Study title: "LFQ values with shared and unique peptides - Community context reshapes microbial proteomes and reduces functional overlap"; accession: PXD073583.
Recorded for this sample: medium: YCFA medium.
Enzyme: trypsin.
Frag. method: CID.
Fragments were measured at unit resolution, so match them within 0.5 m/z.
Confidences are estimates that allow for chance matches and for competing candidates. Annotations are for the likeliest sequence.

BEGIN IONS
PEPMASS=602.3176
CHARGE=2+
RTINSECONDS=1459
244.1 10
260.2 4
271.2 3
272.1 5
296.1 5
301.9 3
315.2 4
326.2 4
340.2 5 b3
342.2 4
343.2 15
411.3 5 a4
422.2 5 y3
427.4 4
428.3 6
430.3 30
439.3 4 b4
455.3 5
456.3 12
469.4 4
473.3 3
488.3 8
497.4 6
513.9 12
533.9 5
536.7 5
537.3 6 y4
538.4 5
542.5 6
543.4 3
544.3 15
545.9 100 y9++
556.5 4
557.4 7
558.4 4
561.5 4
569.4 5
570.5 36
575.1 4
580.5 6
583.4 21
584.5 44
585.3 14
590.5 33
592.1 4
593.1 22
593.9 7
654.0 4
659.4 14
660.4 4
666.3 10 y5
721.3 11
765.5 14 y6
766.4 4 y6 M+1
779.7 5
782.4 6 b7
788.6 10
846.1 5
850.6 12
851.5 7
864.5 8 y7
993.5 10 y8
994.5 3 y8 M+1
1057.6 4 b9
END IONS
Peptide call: IPEVVEDM(ox)KK, 0.99
Mods: oxidation on M8 | Precursor mass error: -0.9 ppm | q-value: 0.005 | Protein: L-fucose isomerase (SAMN02745229_03250, A0A1M6BYV3) | Location: 218-227 | Precursor neutral mass: 1202.621 Da | Order not fixed by the main ion series: M8-K9